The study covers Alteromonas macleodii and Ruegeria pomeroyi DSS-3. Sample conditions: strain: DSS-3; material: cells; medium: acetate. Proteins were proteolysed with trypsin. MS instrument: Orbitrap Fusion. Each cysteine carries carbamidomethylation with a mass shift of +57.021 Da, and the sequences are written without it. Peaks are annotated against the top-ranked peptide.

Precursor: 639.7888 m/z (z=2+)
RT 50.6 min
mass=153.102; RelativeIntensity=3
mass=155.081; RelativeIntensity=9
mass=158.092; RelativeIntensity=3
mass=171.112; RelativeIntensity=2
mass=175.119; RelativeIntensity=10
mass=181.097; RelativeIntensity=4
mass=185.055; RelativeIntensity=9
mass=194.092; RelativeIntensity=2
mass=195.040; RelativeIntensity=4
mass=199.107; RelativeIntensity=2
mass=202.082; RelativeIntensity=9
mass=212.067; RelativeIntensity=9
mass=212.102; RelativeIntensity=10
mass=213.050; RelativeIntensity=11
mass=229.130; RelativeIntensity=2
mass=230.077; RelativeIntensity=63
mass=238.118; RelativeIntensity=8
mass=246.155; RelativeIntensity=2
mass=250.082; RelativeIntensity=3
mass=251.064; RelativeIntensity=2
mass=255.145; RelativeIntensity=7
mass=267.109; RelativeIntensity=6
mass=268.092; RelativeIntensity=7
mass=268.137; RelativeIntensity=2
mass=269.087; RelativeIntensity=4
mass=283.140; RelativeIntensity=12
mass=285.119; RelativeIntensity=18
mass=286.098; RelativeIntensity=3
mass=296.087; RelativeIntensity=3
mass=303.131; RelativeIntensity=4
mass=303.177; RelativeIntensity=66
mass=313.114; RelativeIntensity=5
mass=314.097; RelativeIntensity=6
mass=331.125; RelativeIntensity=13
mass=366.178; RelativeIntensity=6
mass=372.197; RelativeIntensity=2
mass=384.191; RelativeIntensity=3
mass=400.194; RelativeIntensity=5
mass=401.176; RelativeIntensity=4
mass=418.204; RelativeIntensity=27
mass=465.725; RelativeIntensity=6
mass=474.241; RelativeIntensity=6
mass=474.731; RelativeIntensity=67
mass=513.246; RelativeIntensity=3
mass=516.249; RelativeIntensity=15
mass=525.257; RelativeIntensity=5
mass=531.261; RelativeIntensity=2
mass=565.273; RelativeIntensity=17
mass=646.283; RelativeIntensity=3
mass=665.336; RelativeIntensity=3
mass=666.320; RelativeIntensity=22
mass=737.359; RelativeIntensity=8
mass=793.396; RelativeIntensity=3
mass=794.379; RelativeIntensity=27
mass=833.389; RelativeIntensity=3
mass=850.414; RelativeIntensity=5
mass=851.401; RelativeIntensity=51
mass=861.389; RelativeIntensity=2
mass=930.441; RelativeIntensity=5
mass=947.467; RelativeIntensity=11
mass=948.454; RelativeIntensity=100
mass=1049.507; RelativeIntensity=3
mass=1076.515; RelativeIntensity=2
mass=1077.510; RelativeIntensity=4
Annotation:
155.081: int. PG
158.092: y1-NH3
171.112: int. TP-CO
175.119: y1
181.097: int. TP-H2O
199.107: int. TP
202.082: a2
212.067: b2-H2O
212.102: int. PGG
213.050: b2-NH3
229.130: y2-NH3
230.077: b2
246.155: y2
283.140: int. PGGA
303.131: a3
303.177: y3
313.114: b3-H2O
314.097: b3-NH3
331.125: b3
384.191: int. PGGAT
400.194: y4-H2O
401.176: y4-NH3
418.204: y4
465.725: y10-H2O²⁺
474.731: y10²⁺
516.249: y11-H2O²⁺
525.257: y11²⁺
565.273: y5
666.320: y6
737.359: y7
794.379: y8
833.389: y9-H2O
851.401: y9
930.441: y10-H2O
948.454: y10
1049.507: y11
Sequence: DNTPGGATFN(deam)GAR (0.99)
Modifications: deamidation on N10 | Formula: C52H79N17O21 | Precursor mass error: -0.5 ppm | From protein: Outer membrane porin (SPO3430, Q5LMY2) | Location: 89-101 | Organism: Ruegeria pomeroyi | Measured neutral mass: 1277.563 Da | Stretches of unproven order: D1-N2